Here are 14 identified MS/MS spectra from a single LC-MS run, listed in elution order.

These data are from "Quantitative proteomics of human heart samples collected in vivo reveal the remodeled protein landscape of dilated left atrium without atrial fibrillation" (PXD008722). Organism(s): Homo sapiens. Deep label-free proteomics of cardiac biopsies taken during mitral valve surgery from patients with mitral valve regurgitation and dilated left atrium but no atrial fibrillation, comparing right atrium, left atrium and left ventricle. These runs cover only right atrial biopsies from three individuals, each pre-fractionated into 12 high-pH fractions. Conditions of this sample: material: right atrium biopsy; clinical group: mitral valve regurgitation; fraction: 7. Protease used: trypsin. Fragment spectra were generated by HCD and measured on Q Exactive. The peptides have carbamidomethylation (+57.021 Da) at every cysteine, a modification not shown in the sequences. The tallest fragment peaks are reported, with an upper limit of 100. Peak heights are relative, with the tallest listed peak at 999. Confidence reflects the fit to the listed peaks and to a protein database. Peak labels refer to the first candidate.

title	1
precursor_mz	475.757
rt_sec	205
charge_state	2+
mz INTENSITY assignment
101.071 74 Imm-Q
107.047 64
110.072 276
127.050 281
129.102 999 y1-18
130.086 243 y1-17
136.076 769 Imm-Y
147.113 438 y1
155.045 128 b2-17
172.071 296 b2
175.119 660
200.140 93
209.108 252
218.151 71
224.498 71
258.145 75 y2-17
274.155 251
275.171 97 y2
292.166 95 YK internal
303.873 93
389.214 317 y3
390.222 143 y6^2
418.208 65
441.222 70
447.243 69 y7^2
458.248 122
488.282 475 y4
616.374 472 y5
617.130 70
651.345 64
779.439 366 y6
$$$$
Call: GNYKVNQK [high]
Formula: C41H67N13O13; Protein: SR-related and CTD-associated factor 4 (SCAF4, O95104); Residues: 566-573

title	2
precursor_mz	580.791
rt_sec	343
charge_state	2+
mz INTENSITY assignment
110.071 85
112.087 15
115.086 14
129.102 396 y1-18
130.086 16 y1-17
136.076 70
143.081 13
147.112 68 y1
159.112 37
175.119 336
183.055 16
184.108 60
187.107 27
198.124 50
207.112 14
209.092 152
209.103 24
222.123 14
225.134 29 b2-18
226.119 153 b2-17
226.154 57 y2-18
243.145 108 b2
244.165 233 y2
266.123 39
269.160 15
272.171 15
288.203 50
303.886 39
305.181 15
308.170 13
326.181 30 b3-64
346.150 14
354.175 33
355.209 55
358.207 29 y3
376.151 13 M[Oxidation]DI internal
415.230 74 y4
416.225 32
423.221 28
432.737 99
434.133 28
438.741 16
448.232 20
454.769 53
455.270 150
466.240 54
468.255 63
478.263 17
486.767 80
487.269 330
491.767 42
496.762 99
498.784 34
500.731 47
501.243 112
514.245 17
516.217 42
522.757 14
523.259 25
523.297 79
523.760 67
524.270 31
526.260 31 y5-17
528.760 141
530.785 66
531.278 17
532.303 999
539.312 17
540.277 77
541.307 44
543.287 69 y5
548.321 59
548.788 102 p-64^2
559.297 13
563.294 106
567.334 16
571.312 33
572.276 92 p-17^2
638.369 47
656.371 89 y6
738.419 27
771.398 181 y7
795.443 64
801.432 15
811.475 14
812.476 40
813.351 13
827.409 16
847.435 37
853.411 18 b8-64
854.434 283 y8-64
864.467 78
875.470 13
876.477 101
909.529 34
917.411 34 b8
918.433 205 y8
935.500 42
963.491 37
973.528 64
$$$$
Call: NKM[Oxidation]DIQGNPK [high]
Formula: C47H81N15O17S; Protein: Myosin-binding protein H-like (MYBPHL, A2RUH7); Residues: 297-306

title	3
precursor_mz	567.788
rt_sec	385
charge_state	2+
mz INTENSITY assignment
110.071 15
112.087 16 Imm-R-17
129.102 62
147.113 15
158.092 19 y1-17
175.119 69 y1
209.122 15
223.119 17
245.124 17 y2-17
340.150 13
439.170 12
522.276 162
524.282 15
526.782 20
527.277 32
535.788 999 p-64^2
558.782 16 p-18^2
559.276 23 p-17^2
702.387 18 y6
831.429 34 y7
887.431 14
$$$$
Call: M[Oxidation]REQQALSR [fairly high]
Formula: C44H79N17O16S; Protein: Procollagen galactosyltransferase 1 (COLGALT1, Q8NBJ5); Residues: 594-602

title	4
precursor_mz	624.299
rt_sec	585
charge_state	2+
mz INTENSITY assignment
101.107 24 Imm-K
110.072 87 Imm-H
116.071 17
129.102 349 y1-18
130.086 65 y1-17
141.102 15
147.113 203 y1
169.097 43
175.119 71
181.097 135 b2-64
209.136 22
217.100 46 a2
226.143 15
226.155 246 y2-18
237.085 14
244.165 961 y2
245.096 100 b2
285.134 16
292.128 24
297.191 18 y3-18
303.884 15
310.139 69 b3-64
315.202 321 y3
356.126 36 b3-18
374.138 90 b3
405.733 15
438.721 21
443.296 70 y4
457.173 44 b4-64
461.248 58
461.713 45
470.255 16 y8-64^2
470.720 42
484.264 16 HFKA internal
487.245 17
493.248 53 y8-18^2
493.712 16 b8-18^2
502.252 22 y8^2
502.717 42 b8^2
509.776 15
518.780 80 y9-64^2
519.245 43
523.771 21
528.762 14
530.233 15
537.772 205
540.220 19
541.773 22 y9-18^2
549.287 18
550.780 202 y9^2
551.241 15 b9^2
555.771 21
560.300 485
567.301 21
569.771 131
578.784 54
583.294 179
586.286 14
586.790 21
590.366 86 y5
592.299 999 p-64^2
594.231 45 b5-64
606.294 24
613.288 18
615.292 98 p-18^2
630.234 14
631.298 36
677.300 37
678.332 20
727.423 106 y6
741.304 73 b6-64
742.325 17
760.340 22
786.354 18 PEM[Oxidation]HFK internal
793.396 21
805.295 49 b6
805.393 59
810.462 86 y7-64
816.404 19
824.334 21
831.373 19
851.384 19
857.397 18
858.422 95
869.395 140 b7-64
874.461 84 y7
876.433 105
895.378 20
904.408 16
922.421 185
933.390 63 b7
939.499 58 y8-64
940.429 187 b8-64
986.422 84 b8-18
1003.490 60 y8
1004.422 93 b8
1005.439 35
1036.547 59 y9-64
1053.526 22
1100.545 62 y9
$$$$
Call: M[Oxidation]PEM[Oxidation]HFKAPK [high]
Formula: C55H86N14O15S2; Protein: Neuroblast differentiation-associated protein AHNAK (AHNAK, Q09666)

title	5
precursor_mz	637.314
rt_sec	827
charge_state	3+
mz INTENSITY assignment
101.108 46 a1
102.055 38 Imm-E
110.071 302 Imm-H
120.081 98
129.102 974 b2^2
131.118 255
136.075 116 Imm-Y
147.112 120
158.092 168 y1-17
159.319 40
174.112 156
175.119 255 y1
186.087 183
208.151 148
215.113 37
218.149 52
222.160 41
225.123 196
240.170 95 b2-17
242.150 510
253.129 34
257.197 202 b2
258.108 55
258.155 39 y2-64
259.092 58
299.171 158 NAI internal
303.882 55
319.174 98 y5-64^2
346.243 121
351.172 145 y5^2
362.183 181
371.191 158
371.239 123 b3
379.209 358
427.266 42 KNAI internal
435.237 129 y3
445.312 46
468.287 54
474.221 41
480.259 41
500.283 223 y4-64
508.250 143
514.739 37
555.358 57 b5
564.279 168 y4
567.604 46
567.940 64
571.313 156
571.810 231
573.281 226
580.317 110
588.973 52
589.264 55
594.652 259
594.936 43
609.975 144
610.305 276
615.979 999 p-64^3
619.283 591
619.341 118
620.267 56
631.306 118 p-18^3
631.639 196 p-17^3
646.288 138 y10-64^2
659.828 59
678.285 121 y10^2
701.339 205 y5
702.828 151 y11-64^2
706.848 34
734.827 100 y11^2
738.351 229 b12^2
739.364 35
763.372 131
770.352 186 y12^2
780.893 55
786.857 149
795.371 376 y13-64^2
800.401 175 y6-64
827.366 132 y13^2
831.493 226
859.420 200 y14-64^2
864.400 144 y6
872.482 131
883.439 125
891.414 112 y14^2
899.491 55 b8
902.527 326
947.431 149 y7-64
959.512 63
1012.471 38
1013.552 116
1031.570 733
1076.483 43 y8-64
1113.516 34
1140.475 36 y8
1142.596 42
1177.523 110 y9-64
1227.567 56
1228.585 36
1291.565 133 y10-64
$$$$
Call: KKNAINTEM[Oxidation]YHEIM[Oxidation]R [high]
Formula: C80H132N24O26S2; Protein: Enoyl-CoA delta isomerase 2 (ECI2, O75521); Residues: 160-174

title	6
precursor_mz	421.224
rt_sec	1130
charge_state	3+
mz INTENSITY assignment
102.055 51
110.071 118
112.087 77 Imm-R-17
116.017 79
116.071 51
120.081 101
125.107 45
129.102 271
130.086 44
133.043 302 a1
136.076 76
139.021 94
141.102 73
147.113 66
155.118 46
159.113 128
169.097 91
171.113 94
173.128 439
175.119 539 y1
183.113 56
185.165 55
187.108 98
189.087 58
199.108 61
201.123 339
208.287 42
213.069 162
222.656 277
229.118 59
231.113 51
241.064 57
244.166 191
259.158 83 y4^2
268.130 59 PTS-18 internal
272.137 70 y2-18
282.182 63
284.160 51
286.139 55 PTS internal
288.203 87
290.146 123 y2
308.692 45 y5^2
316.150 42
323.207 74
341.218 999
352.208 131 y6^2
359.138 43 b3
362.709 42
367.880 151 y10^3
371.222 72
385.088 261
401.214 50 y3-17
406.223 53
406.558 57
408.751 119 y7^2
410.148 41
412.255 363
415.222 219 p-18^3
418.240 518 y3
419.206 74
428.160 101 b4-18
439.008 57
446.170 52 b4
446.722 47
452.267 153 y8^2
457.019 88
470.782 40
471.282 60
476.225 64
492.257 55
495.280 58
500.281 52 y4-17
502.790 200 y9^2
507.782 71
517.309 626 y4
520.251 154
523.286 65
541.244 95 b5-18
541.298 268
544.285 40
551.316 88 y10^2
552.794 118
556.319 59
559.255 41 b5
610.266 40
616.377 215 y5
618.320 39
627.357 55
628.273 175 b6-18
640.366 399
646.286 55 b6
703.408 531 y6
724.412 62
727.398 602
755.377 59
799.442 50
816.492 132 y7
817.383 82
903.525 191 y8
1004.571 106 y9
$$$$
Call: CPTSLSVVKDR [high]
Formula: C52H92N16O18S; Protein: Caveolae-associated protein 4 (CAVIN4, Q5BKX8); Residues: 141-151
Another precursor seems to contribute: LSVEAPPK (2+), giving 147.11 -> y1, 201.12 -> b2, 244.17 -> y2, 341.22 -> y3, 412.26 -> y4, 541.30 -> y5, 640.37 -> y6, 727.40 -> y7

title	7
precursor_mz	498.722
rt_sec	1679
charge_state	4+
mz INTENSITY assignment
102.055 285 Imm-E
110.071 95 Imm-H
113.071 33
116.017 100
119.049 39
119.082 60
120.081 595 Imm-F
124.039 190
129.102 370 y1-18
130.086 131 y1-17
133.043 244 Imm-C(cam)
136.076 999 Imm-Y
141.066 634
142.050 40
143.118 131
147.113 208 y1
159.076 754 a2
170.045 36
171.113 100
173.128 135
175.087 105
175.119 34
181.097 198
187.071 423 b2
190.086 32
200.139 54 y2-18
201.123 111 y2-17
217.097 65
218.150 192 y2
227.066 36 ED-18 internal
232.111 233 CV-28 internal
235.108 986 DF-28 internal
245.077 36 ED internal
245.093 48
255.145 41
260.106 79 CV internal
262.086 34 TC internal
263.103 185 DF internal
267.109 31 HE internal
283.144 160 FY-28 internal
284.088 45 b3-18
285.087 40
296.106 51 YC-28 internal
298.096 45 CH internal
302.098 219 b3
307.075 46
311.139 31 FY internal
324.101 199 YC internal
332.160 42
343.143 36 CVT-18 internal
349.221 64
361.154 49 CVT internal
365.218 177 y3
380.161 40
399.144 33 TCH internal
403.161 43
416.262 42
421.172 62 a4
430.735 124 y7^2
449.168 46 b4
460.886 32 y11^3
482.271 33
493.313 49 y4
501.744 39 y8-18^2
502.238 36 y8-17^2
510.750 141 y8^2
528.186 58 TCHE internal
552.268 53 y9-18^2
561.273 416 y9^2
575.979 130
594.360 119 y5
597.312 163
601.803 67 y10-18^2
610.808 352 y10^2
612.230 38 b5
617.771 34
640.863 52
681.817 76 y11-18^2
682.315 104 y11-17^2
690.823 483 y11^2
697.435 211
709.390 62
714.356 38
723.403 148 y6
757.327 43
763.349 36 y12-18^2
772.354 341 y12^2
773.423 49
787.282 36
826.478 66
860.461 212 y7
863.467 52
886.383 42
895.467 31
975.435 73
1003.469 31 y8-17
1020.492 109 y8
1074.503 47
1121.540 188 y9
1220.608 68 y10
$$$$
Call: GEDFYCVTCHETKFAK [high]
Formula: C87H126N22O28S2; Protein: Four and a half LIM domains protein 1 (FHL1, Q13642); Residues: 145-160

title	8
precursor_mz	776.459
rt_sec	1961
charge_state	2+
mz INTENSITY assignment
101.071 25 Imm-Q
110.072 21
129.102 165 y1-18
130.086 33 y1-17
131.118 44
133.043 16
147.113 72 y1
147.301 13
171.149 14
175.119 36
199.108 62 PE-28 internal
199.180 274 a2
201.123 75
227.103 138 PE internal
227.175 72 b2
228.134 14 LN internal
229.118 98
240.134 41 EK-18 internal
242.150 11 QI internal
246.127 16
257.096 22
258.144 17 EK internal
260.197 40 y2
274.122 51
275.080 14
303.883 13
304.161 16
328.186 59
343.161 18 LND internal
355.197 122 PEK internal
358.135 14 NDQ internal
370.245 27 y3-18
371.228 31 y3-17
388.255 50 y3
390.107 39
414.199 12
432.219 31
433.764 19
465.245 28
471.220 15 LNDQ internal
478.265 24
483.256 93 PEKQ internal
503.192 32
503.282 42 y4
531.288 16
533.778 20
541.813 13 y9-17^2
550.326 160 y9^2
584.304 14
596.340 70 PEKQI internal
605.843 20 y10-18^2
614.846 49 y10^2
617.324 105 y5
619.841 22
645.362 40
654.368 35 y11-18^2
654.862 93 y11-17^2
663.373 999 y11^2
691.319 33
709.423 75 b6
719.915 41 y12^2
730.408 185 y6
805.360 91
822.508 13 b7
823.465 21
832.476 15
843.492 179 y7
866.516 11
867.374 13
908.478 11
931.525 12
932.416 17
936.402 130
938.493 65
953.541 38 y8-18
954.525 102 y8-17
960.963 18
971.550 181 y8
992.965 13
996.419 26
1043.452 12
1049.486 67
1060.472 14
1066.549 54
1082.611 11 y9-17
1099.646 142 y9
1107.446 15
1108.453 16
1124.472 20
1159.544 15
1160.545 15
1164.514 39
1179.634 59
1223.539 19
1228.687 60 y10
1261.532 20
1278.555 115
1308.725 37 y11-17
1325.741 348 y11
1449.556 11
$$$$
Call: LIPEKQILNDQLK [high]
Formula: C70H122N18O21; Protein: Intersectin-1 (ITSN1, Q15811); Residues: 541-553

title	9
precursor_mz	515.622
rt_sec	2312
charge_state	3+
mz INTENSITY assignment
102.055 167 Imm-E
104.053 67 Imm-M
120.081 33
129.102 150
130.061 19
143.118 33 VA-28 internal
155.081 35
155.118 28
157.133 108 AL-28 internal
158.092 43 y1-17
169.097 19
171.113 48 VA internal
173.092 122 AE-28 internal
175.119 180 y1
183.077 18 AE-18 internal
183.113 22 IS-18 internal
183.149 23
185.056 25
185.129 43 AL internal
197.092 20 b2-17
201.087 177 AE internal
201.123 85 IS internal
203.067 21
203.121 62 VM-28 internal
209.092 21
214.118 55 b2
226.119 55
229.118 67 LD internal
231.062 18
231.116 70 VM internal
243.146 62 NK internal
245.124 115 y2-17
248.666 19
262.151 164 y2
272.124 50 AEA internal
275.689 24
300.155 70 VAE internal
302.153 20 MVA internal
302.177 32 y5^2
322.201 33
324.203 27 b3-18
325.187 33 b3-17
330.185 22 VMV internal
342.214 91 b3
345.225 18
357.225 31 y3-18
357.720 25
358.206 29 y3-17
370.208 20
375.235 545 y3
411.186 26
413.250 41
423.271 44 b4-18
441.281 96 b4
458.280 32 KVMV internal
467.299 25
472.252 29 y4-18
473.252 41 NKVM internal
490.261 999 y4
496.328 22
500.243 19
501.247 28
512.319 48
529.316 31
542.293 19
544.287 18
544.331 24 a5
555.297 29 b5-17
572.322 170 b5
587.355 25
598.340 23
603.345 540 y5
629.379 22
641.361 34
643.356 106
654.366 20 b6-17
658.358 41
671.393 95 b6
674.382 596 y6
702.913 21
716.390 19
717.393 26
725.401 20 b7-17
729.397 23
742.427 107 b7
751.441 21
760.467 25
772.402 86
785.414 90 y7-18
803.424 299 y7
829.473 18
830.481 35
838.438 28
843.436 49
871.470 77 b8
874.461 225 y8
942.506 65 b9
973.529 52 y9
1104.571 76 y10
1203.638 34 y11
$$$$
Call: VNKVMVAEALDISR [high]
Formula: C66H117N19O21S; Protein: Succinate--CoA ligase [GDP-forming] subunit beta, mitochondrial (SUCLG2, Q96I99); Residues: 137-150

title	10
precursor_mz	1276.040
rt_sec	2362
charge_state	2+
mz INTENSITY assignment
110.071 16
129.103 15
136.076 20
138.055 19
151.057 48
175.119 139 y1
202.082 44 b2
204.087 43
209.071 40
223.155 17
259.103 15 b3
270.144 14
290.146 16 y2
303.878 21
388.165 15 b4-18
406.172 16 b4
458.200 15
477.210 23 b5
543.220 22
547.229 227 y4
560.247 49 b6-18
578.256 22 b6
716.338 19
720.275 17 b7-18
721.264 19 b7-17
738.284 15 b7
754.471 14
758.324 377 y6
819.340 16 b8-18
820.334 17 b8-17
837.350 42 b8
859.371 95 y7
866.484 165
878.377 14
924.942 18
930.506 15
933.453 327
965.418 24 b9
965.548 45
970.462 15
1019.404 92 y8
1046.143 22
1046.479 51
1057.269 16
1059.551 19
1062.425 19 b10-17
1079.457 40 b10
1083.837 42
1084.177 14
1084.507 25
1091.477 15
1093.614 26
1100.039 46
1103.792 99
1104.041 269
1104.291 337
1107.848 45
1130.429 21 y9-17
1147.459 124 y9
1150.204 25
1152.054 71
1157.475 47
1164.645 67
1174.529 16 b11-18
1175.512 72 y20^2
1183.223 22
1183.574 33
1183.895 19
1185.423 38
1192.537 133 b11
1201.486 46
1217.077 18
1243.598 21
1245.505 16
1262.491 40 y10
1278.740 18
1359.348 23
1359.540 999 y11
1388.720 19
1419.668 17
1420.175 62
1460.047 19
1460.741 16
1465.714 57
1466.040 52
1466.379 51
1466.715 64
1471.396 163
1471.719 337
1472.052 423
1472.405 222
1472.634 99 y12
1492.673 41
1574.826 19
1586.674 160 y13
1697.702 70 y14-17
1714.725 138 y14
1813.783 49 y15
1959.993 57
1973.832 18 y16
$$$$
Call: NSGFATCVQNLPDQCTPNPCDR [high]
Formula: C102H159N33O38S3; Protein: Growth arrest-specific protein 6 (GAS6, Q14393); Residues: 106-127

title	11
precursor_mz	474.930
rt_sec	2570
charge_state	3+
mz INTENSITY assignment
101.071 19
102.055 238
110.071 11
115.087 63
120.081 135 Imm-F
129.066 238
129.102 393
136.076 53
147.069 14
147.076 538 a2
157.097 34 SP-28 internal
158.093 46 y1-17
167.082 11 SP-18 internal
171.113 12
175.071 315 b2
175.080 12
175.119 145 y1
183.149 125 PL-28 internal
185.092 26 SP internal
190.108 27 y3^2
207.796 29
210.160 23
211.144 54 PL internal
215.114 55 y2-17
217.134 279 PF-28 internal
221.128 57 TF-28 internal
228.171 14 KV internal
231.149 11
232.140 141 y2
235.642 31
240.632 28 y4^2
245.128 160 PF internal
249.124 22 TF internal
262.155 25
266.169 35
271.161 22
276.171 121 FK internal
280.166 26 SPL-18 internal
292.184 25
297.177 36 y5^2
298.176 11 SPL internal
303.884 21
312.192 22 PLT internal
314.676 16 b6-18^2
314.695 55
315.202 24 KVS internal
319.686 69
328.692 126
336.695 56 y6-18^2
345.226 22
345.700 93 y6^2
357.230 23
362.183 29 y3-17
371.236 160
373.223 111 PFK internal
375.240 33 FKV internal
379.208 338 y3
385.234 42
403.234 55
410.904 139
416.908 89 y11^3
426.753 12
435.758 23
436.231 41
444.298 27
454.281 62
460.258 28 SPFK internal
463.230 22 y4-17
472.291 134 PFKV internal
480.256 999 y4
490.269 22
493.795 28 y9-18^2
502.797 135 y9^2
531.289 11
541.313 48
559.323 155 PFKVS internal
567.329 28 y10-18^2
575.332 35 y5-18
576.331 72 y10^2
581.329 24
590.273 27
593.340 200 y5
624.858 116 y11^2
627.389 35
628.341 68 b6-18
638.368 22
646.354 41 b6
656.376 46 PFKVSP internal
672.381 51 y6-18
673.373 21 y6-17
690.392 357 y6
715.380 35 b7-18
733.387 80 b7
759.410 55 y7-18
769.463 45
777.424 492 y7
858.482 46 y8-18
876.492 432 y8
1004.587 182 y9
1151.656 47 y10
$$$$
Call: SSPFKVSPLTFGR [high]
Formula: C66H103N17O18; Protein: Caveolae-associated protein 2 (CAVIN2, O95810); Residues: 287-299

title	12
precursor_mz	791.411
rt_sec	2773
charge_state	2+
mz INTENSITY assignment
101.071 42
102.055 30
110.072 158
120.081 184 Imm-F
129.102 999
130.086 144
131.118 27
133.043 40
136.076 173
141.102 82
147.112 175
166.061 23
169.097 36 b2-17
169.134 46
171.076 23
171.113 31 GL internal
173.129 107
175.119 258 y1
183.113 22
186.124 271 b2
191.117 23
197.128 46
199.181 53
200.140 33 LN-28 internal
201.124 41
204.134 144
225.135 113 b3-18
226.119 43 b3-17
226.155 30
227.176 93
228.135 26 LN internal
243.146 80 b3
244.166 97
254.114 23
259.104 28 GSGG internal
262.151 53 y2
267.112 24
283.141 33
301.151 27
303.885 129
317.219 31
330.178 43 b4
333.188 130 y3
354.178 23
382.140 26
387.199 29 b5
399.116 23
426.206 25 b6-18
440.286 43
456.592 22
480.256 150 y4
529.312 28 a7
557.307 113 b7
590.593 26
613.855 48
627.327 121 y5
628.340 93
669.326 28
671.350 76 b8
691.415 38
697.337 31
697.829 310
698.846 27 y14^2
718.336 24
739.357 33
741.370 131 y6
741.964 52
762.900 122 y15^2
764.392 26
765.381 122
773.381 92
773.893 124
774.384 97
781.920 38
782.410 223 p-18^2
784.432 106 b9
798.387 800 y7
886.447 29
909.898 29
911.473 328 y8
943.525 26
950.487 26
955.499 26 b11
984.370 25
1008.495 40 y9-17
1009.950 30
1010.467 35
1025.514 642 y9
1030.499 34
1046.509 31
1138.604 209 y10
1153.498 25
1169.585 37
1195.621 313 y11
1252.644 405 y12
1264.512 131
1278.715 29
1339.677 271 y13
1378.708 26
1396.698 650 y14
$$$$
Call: GKGSGGLNLGNFFASR [high]
Formula: C69H108N22O21; Protein: Peptidyl-glycine alpha-amidating monooxygenase (PAM, P19021); Residues: 915-930

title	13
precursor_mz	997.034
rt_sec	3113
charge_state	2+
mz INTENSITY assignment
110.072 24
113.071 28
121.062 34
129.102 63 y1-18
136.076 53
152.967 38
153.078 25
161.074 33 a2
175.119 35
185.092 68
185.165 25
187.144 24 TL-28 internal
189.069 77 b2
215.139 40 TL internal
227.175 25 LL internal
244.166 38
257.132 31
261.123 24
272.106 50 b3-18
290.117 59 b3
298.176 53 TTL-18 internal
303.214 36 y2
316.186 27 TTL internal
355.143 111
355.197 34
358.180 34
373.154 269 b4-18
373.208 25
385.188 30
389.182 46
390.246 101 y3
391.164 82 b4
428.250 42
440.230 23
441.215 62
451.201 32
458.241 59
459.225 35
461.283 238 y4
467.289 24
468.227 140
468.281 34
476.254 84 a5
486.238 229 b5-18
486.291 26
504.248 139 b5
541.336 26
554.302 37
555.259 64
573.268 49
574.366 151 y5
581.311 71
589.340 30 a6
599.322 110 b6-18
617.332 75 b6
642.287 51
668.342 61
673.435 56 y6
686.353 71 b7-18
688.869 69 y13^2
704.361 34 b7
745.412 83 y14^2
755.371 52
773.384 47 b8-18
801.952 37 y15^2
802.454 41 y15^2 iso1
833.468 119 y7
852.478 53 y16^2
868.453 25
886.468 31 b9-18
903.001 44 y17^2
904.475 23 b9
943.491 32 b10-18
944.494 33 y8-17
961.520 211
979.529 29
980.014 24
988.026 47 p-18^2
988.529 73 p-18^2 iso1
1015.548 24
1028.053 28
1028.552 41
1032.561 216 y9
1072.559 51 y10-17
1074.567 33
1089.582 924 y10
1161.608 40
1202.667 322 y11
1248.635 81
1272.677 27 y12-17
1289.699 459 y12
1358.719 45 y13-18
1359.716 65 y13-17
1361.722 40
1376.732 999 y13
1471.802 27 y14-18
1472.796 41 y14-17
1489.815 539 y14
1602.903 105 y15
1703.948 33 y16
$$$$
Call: GMTTLLSSLGAQCVIASRK [high]
Formula: C83H149N25O27S2; Protein: 2,4-dienoyl-CoA reductase [(3E)-enoyl-CoA-producing], mitochondrial (DECR1, Q16698); Residues: 74-92

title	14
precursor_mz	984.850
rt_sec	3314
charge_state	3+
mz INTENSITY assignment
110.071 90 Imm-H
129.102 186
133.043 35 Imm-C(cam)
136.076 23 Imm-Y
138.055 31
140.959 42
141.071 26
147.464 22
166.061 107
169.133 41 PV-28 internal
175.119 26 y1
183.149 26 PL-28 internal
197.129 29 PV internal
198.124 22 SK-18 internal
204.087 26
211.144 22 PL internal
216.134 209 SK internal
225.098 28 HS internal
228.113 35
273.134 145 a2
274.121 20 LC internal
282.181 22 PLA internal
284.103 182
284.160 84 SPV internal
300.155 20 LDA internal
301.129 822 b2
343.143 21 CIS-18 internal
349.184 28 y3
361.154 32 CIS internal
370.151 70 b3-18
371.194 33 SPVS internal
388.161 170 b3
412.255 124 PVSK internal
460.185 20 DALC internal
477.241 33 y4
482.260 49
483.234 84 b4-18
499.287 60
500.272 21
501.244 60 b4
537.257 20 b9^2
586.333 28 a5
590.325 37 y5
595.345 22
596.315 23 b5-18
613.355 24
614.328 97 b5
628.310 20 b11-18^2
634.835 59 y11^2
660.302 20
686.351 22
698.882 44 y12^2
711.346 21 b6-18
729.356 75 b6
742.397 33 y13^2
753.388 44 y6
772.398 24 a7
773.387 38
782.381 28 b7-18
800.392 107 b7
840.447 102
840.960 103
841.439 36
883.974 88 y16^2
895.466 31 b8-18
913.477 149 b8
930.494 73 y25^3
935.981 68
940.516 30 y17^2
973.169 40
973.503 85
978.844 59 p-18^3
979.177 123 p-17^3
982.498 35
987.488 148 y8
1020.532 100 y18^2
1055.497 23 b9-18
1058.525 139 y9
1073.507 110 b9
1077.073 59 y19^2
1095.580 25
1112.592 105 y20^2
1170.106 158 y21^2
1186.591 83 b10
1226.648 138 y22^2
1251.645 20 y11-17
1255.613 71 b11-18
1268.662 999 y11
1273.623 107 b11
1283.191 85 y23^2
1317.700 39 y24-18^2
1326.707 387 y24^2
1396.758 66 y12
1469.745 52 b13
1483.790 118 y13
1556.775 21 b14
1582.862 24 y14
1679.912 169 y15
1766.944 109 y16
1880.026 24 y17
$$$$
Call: YHSLLDALCISPVSKPLAFSYLQSSR [high]
Formula: C134H210N34O39S; Protein: Isoform 6 of PDZ and LIM domain protein 5 (PDLIM5, Q96HC4-6); Residues: 299-324